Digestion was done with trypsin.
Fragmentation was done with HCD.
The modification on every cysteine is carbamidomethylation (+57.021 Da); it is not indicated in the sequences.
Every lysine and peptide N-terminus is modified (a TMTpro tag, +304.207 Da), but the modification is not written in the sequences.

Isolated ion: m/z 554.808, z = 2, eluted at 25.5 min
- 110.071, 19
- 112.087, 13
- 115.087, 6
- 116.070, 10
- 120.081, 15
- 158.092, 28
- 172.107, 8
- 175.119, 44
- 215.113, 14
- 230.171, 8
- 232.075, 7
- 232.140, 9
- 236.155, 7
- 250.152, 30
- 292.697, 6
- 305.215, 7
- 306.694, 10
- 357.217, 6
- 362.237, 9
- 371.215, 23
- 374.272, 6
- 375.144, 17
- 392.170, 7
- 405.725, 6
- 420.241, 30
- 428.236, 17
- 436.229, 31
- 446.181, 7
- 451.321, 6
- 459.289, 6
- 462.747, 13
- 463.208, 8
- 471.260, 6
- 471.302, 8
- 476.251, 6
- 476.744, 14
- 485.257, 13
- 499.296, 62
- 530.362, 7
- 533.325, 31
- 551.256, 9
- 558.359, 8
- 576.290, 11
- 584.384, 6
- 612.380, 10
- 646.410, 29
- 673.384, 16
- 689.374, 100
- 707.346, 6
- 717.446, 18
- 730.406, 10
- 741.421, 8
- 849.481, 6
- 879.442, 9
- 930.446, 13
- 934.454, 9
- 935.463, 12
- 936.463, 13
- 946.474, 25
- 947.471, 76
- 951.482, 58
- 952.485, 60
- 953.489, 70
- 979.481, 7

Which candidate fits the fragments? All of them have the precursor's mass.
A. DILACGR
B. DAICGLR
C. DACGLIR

Answer: A
Matched b and y ion counts: 10 for A, 3 for B and 3 for C.

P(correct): 99%
Peak identities: R-NH3 immonium = 112.087 | y1-NH3 = 158.092 | y1 = 175.119 | y2-NH3 = 215.113 | y2 = 232.140 | whole tag = 305.215 | y3-NH3 = 375.144 | y3 = 392.170 | b1 = 420.241 | y4-NH3 = 446.181 | y4 = 463.208 | b2 = 533.325 | y5 = 576.290 | b3 = 646.410 | y6 = 689.374 | b4 = 717.446